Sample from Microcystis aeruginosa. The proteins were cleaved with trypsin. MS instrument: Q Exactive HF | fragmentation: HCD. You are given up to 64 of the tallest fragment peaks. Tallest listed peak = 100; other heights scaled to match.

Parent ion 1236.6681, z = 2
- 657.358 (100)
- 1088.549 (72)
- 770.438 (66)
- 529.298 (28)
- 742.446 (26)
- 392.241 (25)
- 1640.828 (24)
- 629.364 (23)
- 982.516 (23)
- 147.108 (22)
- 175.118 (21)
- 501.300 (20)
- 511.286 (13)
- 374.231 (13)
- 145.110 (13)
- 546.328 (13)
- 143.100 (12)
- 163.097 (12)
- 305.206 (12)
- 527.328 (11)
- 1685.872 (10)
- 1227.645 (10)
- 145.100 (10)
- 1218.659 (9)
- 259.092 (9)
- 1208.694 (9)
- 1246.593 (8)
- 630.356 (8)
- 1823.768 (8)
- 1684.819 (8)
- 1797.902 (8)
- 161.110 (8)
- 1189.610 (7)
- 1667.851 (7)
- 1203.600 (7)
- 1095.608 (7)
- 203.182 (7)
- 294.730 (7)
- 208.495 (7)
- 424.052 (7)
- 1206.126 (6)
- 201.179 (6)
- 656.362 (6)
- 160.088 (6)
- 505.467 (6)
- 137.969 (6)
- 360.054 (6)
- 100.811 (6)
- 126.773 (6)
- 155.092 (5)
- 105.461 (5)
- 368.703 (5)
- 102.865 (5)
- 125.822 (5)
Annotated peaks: 175.118 -> y1+; 392.241 -> b1+; 529.298 -> b2+; 657.358 -> b3+; 770.438 -> b4+; 982.516 -> b6+; 1095.608 -> b7+; 1208.694 -> b8+; 527.328 -> y5-H2O+; 1088.549 -> y10-H2O+; 1189.610 -> y11-H2O+; 1685.872 -> y16-NH3+; 511.286 -> b2-H2O+; 501.300 -> a2+; 629.364 -> a3+; 742.446 -> a4+; 1227.645 -> p-H2O++; 259.092 -> int(EE)
Best hit: [+304.2054]-SHQLPDIIGTTEETTTGIVR, probability 90%
Chemical formula: C99[13C]7H178N29[15N]O37
Calculated mass: 2471.3174 Da
Matched intensity: 61%
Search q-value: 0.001
Protein: Adenosylhomocysteinase (ahcY, B0JWW0)
Location: 145-164
Taxon: Microcystis aeruginosa